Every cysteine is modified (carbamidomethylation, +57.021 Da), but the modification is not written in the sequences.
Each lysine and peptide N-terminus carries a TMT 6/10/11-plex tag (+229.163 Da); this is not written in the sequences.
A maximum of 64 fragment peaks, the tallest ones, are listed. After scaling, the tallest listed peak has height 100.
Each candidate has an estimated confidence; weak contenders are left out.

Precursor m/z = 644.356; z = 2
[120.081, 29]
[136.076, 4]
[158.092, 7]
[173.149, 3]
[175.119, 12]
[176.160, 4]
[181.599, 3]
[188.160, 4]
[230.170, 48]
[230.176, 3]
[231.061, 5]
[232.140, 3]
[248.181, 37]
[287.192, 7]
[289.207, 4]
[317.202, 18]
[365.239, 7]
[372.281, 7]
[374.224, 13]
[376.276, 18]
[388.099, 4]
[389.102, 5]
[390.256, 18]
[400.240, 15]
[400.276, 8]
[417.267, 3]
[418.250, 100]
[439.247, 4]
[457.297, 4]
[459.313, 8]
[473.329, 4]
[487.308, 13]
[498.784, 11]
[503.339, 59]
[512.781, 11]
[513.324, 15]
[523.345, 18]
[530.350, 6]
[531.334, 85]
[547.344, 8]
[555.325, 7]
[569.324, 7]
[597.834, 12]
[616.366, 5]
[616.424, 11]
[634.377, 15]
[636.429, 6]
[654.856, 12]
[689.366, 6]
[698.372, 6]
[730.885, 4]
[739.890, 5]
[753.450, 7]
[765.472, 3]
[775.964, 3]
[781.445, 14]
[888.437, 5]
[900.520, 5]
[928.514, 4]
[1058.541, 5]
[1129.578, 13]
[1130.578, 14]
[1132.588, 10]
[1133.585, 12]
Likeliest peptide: GLFSFFQGR
Confidence in the match: 99%
Mods: only the fixed ones; Elemental formula: C59[13C]4H91N14[15N]O14; Calculated monoisotopic mass: 1286.6974 Da; Matched intensity: 22%; Backbone bonds with an ion: 8 of 8; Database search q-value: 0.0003; Protein: MAU2 chromatid cohesion factor homolog (Mau2, D3Z8G8); Location: 472-480; Order not fixed by the main ion series: none
Peaks accounted for:
mz,ion
120.081,immonium F
158.092,y1-17
175.119,y1
230.170,tag ion
232.140,y2
287.192,b1
372.281,a2
400.276,b2
547.344,b3
616.366,b4-18
634.377,b4
753.450,a5
781.445,b5
888.437,y7
900.520,a6
928.514,b6

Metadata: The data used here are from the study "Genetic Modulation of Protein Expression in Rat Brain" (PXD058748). The sample analysed here came from Rattus norvegicus. Recorded for this sample: material: whole brain. Digestion protease: trypsin. The spectra come from Orbitrap Fusion, and fragmentation was by HCD.